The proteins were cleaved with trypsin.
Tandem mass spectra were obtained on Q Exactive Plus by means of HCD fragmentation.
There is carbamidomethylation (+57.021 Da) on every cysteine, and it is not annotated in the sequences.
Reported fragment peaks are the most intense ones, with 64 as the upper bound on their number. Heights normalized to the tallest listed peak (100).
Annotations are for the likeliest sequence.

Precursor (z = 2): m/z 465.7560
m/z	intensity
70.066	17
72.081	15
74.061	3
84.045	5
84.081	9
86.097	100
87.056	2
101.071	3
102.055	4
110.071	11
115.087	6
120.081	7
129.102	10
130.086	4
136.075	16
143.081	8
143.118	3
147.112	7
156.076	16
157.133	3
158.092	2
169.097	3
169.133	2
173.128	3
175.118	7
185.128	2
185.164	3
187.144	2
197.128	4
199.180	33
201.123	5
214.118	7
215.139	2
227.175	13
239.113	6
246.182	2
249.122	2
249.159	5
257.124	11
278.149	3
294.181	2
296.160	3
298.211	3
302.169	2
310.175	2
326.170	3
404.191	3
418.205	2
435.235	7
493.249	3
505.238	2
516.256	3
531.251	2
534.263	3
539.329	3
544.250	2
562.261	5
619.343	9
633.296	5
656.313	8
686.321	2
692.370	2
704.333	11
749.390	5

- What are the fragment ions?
  156.076 is y(1), 257.124 is y(2), 404.191 is y(3), 505.238 is y(4), 562.261 is y(5), 633.296 is y(6), 704.333 is y(7), 227.175 is b(2), 298.211 is b(3), 239.113 is y(2)-H2O, 544.250 is y(5)-H2O, 686.321 is y(7)-H2O, 199.180 is a(2), 115.087 is internal AA-CO, 143.081 is internal AA, 157.133 is internal LA-CO, 185.128 is internal LA, 249.122 is internal TF, 74.061 is immonium T, 86.097 is immonium L/I, 110.071 is immonium H, 120.081 is immonium F

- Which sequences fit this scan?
  LLAAGTFTH
P(correct): 99%

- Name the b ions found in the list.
  b2 and b3.

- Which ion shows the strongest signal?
  m/z 86.097: immonium L/I, the immonium ion of leucine or isoleucine.

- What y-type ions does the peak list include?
  y1, y2, y3, y4, y5, y6 and y7.

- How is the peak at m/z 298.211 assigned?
  Assignment for m/z 298.211: b(3), i.e. the first 3 residues (LLA), charge 1+.